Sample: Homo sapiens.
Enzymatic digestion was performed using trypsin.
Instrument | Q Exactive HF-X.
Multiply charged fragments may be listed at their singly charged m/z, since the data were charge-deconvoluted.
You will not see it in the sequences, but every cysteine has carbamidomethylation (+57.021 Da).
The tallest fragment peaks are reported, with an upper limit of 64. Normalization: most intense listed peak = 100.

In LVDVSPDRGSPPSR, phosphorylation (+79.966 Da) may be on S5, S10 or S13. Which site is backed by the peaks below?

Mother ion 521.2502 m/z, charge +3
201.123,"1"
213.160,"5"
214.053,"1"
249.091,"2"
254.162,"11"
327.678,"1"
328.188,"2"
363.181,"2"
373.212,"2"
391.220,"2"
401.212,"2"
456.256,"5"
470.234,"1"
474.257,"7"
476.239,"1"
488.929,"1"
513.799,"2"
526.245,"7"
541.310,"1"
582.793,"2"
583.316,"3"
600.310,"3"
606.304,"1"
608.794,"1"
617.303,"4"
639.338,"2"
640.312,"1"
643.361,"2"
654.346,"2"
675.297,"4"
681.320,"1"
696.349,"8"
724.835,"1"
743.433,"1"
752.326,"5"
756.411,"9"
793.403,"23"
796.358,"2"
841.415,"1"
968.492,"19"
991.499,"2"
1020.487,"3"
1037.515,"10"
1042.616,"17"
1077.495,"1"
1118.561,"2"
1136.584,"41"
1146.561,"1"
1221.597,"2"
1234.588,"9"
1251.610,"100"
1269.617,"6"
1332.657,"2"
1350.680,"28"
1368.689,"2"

The modification lies on S5, hence LVDVS[Phospho]PDRGSPPSR. With the modification on S5 there is a fit to y6 at 600.310, y7 at 756.411 and y9 at 968.492; with it on S10 there is not. Take y4 at 456.256, y7 at 756.411 and y9 at 968.492: this evidence fits S5 and not S13.

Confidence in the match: very strong, 99%
Fragment ions:
213.160	b2
328.188	b3
456.256	y4
476.239	y9-NH3++
600.310	y6
675.297	y12++
724.835	y13++
756.411	y7
968.492	y9
1037.515	y10-H3PO4
1136.584	y11-H3PO4
1251.610	y12-H3PO4
1350.680	y13-H3PO4